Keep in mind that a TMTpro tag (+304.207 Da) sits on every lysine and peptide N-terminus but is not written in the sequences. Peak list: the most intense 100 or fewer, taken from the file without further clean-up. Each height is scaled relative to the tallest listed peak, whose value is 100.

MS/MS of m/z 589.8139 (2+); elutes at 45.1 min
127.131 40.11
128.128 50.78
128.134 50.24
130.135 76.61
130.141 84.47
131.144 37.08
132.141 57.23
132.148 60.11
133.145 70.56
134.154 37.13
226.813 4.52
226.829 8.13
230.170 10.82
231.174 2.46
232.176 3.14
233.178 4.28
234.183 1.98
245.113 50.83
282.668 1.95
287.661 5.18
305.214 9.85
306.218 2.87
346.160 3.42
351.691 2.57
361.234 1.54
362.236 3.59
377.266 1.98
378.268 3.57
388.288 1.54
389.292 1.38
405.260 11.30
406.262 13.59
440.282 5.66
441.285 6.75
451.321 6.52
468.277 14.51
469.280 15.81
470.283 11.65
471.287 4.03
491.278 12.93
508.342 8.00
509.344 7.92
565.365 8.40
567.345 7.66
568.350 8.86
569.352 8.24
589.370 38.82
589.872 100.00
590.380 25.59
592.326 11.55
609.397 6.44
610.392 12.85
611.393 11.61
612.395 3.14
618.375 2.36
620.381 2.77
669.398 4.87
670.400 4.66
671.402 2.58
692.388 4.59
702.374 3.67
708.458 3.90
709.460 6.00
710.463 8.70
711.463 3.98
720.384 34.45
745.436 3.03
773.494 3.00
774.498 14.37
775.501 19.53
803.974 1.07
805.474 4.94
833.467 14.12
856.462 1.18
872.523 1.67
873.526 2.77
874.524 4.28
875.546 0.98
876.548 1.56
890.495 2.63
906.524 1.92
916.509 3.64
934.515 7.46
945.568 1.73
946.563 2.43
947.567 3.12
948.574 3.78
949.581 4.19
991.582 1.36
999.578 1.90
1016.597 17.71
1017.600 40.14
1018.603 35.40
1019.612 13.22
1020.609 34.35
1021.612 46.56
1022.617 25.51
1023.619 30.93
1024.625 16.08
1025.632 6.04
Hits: {"GETQLTPE": "near certain, 99%"}
Chemical formula: C44[13C]7H84N10[15N]2O19
Theoretical neutral mass: 1177.6151 Da
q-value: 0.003
Peak assignments:
| m/z | ion |
|---|---|
| 127.131 | tag reporter |
| 128.128 | tag reporter |
| 128.134 | tag reporter |
| 130.135 | tag reporter |
| 130.141 | tag reporter |
| 131.144 | tag reporter |
| 132.141 | tag reporter |
| 132.148 | tag reporter |
| 133.145 | tag reporter |
| 134.154 | tag reporter |
| 245.113 | y2 |
| 305.214 | cleaved tag |
| 306.218 | cleaved tag+i |
| 346.160 | y3 |
| 362.236 | b1 |
| 491.278 | b2 |
| 592.326 | b3 |
| 692.388 | a4 |
| 702.374 | b4-H2O |
| 720.384 | b4 |
| 805.474 | a5 |
| 833.467 | b5 |
| 906.524 | a6 |
| 916.509 | b6-H2O |
| 934.515 | b6 |

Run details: The enzyme used for digestion was trypsin. Source instrument: Orbitrap Fusion Lumos.